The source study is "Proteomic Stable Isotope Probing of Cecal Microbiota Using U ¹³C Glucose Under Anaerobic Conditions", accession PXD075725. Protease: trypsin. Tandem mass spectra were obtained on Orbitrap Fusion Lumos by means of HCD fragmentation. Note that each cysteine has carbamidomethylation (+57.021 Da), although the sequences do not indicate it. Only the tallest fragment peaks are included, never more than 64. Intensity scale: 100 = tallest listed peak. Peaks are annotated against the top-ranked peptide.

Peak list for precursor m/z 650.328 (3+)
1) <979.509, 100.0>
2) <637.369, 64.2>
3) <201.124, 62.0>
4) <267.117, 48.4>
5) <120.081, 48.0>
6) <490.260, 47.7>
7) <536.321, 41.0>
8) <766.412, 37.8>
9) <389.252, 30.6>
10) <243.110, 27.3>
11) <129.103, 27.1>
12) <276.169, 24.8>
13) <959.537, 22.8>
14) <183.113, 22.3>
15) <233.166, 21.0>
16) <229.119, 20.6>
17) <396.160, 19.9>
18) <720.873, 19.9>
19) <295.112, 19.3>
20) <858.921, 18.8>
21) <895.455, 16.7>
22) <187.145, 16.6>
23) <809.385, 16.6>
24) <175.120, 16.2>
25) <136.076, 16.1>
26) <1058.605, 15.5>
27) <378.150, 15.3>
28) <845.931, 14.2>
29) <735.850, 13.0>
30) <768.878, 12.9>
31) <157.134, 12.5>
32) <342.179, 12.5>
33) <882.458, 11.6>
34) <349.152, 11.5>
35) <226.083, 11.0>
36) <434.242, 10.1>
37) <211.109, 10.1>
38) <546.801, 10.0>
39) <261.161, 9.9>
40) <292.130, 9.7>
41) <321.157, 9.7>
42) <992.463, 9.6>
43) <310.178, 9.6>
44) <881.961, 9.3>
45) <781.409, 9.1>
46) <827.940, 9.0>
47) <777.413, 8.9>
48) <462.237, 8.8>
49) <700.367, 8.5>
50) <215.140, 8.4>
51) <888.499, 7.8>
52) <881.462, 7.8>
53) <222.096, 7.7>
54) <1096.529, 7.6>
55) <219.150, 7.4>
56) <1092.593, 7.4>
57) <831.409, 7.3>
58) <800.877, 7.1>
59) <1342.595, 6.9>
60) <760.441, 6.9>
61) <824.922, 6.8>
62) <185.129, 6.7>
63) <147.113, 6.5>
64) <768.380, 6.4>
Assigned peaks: 175.120 y1; 882.458 y9; 979.509 y10; 490.260 y10²⁺; 1092.593 y11; 546.801 y11²⁺; 720.873 y15²⁺; 777.413 y16²⁺; 827.940 y17²⁺; 295.112 b2; 396.160 b3; 378.150 b3-H2O; 267.117 a2; 292.130 internal SGF; 349.152 internal GSGF; 120.081 imm(F); 136.076 imm(Y)
First choice: MYTLGSGFIPSANHAGGLR
Chance of being right: 0.90
Modified residues: none | Theoretical neutral mass: 1947.9625 Da | Bond coverage: 7 of 18 | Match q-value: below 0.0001 | Observed mass: 1947.962 Da
Probable second peptide in the scan: EVVFKDMSNEETFITR, charge 3, m/z 648.98; its peaks: 229.119 b2; 276.169 y2; 389.252 y3; 536.321 y4; 637.369 y5; 766.412 y6; 895.455 y7; 1096.529 y9; 1342.595 y11